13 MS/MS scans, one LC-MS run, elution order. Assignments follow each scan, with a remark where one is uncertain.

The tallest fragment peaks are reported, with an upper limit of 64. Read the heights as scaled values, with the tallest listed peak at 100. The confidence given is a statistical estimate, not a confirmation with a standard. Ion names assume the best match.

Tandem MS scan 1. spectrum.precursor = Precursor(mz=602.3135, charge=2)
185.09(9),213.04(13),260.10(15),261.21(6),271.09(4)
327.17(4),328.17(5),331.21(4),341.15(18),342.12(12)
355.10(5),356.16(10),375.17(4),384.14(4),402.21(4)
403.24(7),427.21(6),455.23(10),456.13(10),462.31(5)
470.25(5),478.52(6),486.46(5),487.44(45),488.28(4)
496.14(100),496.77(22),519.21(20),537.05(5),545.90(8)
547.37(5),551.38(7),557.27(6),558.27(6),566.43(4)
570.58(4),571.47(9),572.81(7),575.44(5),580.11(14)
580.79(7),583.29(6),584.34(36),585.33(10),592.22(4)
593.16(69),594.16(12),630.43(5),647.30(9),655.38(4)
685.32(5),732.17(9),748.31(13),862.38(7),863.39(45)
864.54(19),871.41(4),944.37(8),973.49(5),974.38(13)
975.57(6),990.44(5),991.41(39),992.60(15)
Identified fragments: 496.14: y9²⁺, 593.16: prec-H2O²⁺, 863.39: y8, 991.41: y9, 519.21: y5, 864.54: y8 iso1, 341.15: b3, 260.10: y2, 992.60: y9 iso1, 213.04: b2, 974.38: y9-NH3, 748.31: y7, 456.13: b4, 185.09: a2, 647.30: y6, 944.37: b9, 545.90: y10²⁺, 975.57: y9-NH3 iso1, 557.27: b5, 685.32: b6, 973.49: y9-H2O, 462.31: y4, 375.17: y3
Likeliest peptide: LVQN[+0.9840]TQGSDLK [0.98]

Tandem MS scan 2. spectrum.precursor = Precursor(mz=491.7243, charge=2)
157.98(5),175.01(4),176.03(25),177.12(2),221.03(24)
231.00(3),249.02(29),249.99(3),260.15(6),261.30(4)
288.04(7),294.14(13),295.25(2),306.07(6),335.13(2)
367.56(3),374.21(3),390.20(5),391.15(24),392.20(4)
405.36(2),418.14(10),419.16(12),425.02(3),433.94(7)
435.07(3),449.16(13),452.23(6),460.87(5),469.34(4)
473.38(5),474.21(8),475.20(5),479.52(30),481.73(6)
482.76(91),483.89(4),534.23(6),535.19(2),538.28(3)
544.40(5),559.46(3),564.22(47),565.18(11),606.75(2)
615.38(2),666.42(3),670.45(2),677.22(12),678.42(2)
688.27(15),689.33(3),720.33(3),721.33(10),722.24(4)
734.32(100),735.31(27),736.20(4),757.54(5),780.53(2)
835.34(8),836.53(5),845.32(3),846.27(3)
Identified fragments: 734.32: y6, 482.76: prec-H2O²⁺, 564.22: y4, 249.02: b2, 735.31: y6 iso1, 221.03: a2, 449.16: y3, 419.16: b4, 677.22: y5, 565.18: y4 iso1, 418.14: y7²⁺, 835.34: y7, 288.04: b3-H2O, 534.23: b5, 306.07: b3, 836.53: y7 iso1, 175.01: y1, 231.00: b2-H2O, 335.13: y2, 535.19: b5 iso1
Likeliest peptide: FTGIDNC[+57.0215]R [0.99]

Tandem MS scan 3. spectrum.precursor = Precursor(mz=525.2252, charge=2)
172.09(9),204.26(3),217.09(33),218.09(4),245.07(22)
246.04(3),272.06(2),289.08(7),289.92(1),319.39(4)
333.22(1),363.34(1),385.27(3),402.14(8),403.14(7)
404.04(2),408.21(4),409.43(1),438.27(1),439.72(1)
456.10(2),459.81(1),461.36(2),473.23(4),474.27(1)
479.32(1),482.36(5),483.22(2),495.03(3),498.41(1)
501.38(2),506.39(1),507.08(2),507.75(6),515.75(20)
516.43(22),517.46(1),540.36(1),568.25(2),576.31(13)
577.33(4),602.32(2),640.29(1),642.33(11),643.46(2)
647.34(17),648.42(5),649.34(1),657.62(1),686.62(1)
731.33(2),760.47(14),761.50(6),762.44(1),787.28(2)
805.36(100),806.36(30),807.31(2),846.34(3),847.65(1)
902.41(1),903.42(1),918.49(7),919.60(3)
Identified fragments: 805.36: y6, 217.09: a2, 806.36: y6 iso1, 245.07: b2, 516.43: prec-H2O²⁺, 642.33: y5, 918.49: y7, 482.36: y4, 319.39: y3, 408.21: b3, 204.26: y2, 846.34: b6, 919.60: y7 iso1, 643.46: y5 iso1, 483.22: y4 iso1
Likeliest peptide: MIYC[+57.0215]YN[+0.9840]GK [0.99]

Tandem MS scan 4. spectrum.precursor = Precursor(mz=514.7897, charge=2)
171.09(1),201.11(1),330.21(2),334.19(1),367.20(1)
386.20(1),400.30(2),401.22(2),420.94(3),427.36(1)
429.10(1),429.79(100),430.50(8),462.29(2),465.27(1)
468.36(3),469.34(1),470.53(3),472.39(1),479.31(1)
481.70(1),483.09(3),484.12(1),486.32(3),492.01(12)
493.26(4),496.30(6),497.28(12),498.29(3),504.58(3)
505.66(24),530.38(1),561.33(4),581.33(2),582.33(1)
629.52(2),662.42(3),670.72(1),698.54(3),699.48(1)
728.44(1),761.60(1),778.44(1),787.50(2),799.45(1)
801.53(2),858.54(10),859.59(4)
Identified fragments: 429.79: y8²⁺, 505.66: prec-H2O²⁺, 497.28: a6, 858.54: y8, 859.59: y8 iso1, 561.33: y5, 662.42: y6, 468.36: b5, 420.94: y8-H2O²⁺, 469.34: b5 iso1
Likeliest peptide: GIPVTGESIR [0.99]

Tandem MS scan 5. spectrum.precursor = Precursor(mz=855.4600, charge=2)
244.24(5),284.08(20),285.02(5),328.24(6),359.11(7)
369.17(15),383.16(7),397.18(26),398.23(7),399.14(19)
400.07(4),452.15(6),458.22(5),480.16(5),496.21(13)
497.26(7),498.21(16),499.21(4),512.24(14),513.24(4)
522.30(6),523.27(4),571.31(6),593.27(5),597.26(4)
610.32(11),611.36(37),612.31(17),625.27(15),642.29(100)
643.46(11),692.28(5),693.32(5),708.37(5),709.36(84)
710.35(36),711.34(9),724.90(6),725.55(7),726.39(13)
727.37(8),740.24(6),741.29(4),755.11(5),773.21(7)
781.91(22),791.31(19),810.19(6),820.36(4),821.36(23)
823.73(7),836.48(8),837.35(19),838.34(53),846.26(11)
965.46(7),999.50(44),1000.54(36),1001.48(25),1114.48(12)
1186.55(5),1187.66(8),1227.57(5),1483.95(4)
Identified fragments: 999.50: y9, 781.91: b14²⁺, 498.21: b4, 1114.48: y10, 1187.66: b11, 383.16: y7²⁺, 522.30: y4, 480.16: b4-H2O, 692.28: b6-H2O, 708.37: y6, 499.21: b4 iso1, 597.26: y11-H2O²⁺
Likeliest peptide: LN[+0.9840]RIPDPHGADVYIK selected as M+1 [0.90]

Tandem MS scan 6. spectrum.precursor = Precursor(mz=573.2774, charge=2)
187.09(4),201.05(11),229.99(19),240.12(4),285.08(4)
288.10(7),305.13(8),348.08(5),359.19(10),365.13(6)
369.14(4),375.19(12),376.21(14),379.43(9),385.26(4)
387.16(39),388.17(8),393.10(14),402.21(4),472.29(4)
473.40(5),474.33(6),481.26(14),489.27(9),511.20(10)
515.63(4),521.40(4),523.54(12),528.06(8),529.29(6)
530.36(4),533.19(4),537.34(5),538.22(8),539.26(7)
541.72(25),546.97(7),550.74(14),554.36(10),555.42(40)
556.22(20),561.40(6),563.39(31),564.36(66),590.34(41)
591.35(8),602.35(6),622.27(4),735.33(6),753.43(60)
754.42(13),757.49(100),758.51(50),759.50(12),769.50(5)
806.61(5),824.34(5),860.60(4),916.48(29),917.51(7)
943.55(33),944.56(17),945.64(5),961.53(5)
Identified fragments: 564.36: prec-H2O²⁺, 753.43: y7, 590.34: y6, 916.48: y8, 556.22: b4, 229.99: b2, 393.10: b3, 376.21: y4, 754.42: y7 iso1, 375.19: b3-H2O, 359.19: y4-NH3, 489.27: y5, 305.13: y3, 538.22: b4-H2O, 591.35: y6 iso1, 288.10: y3-NH3, 917.51: y8 iso1, 365.13: a3, 735.33: y7-H2O, 824.34: b7-NH3, 472.29: y5-NH3
Likeliest peptide: NN[+0.9840]YYTLAGTK [0.55]; alternatively N[+0.9840]NYYTLAGTK [0.40]
Same sequence; the site is what is uncertain.

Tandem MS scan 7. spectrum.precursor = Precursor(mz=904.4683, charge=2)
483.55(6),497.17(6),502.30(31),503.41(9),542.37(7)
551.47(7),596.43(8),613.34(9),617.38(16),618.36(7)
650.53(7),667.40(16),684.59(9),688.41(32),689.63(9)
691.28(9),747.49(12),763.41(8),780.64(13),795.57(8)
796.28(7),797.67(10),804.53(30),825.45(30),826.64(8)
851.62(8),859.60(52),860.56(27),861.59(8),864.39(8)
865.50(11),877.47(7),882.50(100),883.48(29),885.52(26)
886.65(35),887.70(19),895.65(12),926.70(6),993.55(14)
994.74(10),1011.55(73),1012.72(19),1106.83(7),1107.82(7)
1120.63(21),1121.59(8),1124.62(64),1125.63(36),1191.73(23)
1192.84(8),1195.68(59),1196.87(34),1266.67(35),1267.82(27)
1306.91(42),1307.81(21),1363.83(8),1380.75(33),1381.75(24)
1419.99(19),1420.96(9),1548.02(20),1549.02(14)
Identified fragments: 882.50: y8, 1011.55: y9, 1124.62: y10, 1195.68: y11, 1125.63: y10 iso1, 1266.67: y12, 1196.87: y11 iso1, 1380.75: y13, 688.41: y6, 502.30: y4, 825.45: y7, 804.53: y15²⁺, 883.48: y8 iso1, 1267.82: y12 iso1, 1381.75: y13 iso1, 1191.73: b12, 1120.63: b11, 1012.72: y9 iso1, 617.38: y5, 667.40: b7-NH3, 993.55: y9-H2O, 895.65: prec-H2O²⁺, 747.49: y14²⁺, 865.50: y8-NH3, 994.74: y9-H2O iso1, 613.34: b6, 503.41: y4 iso1, 1192.84: b12 iso1, 596.43: b6-NH3 or b12²⁺, 1121.59: b11 iso1, 826.64: y7 iso1, 1363.83: y13-NH3, 795.57: y15-H2O²⁺, 542.37: b5, 618.36: y5 iso1, 926.70: b9
Likeliest peptide: VTNLNAALEGHADLQNK [0.99]

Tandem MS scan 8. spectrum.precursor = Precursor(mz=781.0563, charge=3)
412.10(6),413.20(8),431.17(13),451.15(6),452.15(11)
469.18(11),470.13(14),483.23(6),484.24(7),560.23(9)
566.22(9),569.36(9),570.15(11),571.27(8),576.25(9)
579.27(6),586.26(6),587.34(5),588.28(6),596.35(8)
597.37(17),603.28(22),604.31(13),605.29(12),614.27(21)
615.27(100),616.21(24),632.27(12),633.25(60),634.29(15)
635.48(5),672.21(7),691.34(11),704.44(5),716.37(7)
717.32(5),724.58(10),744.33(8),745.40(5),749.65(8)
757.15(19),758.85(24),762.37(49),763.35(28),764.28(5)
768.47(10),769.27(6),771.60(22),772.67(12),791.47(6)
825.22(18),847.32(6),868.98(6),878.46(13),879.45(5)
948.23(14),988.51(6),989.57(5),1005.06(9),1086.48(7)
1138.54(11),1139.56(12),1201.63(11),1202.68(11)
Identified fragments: 603.28: y5, 825.22: y14²⁺, 948.23: y16²⁺, 878.46: y8, 570.15: y10²⁺, 1138.54: y10, 1201.63: b10, 691.34: b6, 724.58: y18³⁺, 576.25: b5, 847.32: b7, 868.98: b15²⁺, 791.47: y7, 586.26: y5-NH3, 704.44: y6, 879.45: y8 iso1
Likeliest peptide: APYLMDRPEKPYSSTPPSFR selected as M+2 [0.99]

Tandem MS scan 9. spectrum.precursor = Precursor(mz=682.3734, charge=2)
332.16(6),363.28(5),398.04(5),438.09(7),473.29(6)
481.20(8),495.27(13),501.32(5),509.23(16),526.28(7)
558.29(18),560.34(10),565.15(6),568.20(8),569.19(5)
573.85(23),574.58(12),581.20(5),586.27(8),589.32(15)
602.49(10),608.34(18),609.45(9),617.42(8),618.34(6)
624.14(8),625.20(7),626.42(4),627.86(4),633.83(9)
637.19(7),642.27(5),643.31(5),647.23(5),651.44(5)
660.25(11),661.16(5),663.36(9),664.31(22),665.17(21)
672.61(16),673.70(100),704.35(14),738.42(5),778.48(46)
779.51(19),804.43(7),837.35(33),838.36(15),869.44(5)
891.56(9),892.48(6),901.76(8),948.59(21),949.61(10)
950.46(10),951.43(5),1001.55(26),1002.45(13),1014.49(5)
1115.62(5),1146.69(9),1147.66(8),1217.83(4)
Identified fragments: 673.70: prec-H2O²⁺, 778.48: y7, 573.85: y11²⁺, 948.59: y9, 779.51: y7 iso1, 608.34: y5, 558.29: a6, 704.35: y6-NH3, 495.27: y4, 949.61: y9 iso1, 602.49: y12²⁺, 609.45: y5 iso1, 891.56: y8, 1146.69: y11, 586.27: b6, 1147.66: y11 iso1, 568.20: b6-H2O, 892.48: y8 iso1, 332.16: y3, 473.29: b5, 398.04: b4-H2O, 738.42: b8-H2O, 1014.49: b10-H2O, 869.44: b9
Likeliest peptide: C[+57.0215]GPTGIGILYGKK [0.99]

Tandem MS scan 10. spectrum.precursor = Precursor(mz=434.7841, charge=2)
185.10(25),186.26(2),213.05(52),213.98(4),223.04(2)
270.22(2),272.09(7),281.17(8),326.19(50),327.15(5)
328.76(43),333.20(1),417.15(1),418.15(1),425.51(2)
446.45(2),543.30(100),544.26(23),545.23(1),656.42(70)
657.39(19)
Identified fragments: 543.30: y5, 656.42: y6, 213.05: b2, 326.19: b3, 328.76: y6²⁺, 185.10: a2, 544.26: y5 iso1, 657.39: y6 iso1, 272.09: y5²⁺, 446.45: y4, 333.20: y3
Likeliest peptide: VILPITGR [0.99]

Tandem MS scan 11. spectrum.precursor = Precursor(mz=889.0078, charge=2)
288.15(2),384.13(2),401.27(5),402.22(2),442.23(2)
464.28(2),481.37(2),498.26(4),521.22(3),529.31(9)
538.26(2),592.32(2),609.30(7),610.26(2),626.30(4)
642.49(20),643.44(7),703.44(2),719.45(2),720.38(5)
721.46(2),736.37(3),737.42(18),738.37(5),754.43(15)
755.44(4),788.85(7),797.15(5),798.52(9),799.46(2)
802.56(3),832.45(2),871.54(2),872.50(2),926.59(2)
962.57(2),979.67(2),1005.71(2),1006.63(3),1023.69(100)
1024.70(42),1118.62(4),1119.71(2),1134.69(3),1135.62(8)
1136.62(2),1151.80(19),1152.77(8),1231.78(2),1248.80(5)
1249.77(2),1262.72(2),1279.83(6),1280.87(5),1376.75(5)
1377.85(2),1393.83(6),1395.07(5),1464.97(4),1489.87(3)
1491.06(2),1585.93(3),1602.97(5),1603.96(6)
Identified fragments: 1023.69: y9, 1024.70: y9 iso1, 642.49: y5, 1151.80: y10, 737.42: b7-NH3, 754.43: b7, 798.52: y7, 529.31: y4, 1152.77: y10 iso1, 1135.62: b11, 643.44: y5 iso1, 609.30: b6-NH3, 1279.83: y11, 1393.83: y12, 1603.96: b15 iso1, 1602.97: b15, 1376.75: b13, 401.27: y3, 1248.80: b12, 738.37: b7-NH3 iso1, 797.15: y14²⁺, 1280.87: y11 iso1, 755.44: b7 iso1, 1464.97: y13, 498.26: b5, 1118.62: b11-NH3, 626.30: b6, 1006.63: y9-NH3, 736.37: b7-H2O, 1585.93: b15-NH3, 1489.87: b14, 1134.69: y10-NH3, 1231.78: b12-NH3, 1249.77: b12 iso1, 1377.85: b13 iso1, 962.57: b9-NH3, 481.37: b5-NH3, 799.46: y7 iso1, 832.45: y15²⁺, 1136.62: b11 iso1, 288.15: y2, 1005.71: y9-H2O, 1262.72: y11-NH3, 979.67: b9, 402.22: y3 iso1, 1119.71: b11-NH3 iso1, 1491.06: b14 iso1, 610.26: b6-NH3 iso1, 926.59: y8
Likeliest peptide: LAQANQQPQGVLQLLR [0.99]

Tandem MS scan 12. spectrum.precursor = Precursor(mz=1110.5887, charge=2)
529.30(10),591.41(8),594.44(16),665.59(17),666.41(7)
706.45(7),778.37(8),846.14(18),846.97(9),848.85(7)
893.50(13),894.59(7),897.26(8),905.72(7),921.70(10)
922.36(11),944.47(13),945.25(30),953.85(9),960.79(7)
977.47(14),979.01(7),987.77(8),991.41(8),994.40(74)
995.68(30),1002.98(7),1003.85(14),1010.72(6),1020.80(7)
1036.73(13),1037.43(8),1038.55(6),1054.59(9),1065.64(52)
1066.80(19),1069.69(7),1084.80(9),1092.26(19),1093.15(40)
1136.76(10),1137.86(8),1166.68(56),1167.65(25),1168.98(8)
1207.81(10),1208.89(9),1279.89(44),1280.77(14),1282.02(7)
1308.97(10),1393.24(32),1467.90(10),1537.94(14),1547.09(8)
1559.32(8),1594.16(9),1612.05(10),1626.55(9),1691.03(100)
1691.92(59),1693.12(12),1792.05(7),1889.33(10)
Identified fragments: 994.40: y9, 1691.92: y16, 1166.68: y11, 1065.64: y10, 1279.89: y12, 945.25: y18-H2O²⁺, 1167.65: y11 iso1, 1066.80: y10 iso1, 665.59: y6, 594.44: y5, 1280.77: y12 iso1, 1003.85: y19²⁺, 1537.94: b15-H2O, 977.47: y9-NH3, 1036.73: b10-H2O, 893.50: y8, 1693.12: y16 iso1, 529.30: b5, 1054.59: b10, 897.26: y17²⁺, 778.37: y7, 894.59: y8 iso1, 666.41: y6 iso1
Likeliest peptide: TLVNTPSN[+0.9840]LLTATDLANYAVK [0.75]; alternatively TLVN[+0.9840]TPSNLLTATDLANYAVK [0.15]
Same sequence; the site is what is uncertain.

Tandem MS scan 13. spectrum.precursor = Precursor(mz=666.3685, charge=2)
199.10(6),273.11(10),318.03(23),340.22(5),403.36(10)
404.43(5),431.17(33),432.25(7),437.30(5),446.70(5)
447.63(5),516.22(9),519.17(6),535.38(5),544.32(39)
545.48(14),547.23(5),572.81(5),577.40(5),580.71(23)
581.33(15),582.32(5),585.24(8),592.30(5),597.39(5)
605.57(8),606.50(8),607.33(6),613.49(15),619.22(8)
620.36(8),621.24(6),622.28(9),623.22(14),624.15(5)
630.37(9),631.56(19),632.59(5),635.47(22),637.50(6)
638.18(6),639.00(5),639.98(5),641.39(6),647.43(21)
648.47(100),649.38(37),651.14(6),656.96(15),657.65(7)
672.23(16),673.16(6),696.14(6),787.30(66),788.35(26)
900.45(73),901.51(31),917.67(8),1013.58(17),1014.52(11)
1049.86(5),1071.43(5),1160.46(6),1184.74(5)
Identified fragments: 900.45: y8, 787.30: y7, 544.32: b5, 431.17: b4, 901.51: y8 iso1, 788.35: y7 iso1, 318.03: b3, 580.71: y10²⁺, 1013.58: y9, 672.23: y6, 656.96: prec-H2O²⁺, 545.48: b5 iso1, 1014.52: y9 iso1, 516.22: a5, 432.25: b4 iso1, 673.16: y6 iso1, 637.50: y11²⁺, 1160.46: y10, 641.39: b6-H2O, 1071.43: b10
Likeliest peptide: GLFIIDPEGELK selected as M+1 [0.99]

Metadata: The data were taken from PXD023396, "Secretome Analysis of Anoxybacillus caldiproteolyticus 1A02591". The sample comes from Thermaerobacillus caldiproteolyticus. Secreted proteases of a thermophilic deep-sea hydrothermal vent bacterium were surveyed to understand its role in organic nitrogen degradation. The strain was grown in casein medium and the culture supernatant proteome was analysed in a single run. Proteins were proteolysed with trypsin. The instrument in this experiment was LTQ Orbitrap Elite; ions were fragmented by CID. MS2 resolution: low (0.5 m/z tolerance).